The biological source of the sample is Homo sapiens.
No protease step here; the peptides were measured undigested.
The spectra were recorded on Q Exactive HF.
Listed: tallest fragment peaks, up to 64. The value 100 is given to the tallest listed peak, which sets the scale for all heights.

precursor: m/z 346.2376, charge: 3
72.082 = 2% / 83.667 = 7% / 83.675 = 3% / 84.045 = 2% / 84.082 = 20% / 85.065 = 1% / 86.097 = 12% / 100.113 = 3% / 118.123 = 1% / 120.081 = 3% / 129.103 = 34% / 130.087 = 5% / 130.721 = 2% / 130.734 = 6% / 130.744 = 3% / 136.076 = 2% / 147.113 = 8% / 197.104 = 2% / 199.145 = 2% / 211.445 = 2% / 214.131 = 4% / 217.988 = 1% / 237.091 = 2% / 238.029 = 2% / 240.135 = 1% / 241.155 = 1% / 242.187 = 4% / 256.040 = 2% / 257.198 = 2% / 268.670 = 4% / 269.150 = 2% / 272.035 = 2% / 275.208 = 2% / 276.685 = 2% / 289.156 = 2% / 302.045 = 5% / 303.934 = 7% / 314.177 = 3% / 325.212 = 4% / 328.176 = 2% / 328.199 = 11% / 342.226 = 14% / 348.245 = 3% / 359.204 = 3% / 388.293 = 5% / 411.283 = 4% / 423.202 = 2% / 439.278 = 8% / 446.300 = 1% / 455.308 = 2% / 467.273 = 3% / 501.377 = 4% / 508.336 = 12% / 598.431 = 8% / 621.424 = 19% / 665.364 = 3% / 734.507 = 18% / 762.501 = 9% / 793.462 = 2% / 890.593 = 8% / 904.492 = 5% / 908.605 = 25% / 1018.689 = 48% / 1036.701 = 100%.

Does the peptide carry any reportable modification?
None.

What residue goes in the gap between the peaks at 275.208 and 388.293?
The spacing comes out at 113.085. That corresponds to leucine or isoleucine (L/I), residue mass 113.084.

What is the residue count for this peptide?
The peptide is 9 residues long.

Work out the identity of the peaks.
1036.70	p
129.10	y1-H2O
84.08	Imm-K-NH3
734.51	a7
342.23	b3
86.10	Imm-L/I
762.50	b7
147.11	y1
890.59	b8
439.28	b4
598.43	y5
130.09	y1-NH3
388.29	y3
325.21	b6²⁺
411.28	a4
268.67	b5²⁺
214.13	b2
501.38	y4
348.25	y6²⁺
197.10	b2-NH3
275.21	y2
257.20	y2-H2O

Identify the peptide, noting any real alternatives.
GRKPPLLKK
Posterior probability: 0.99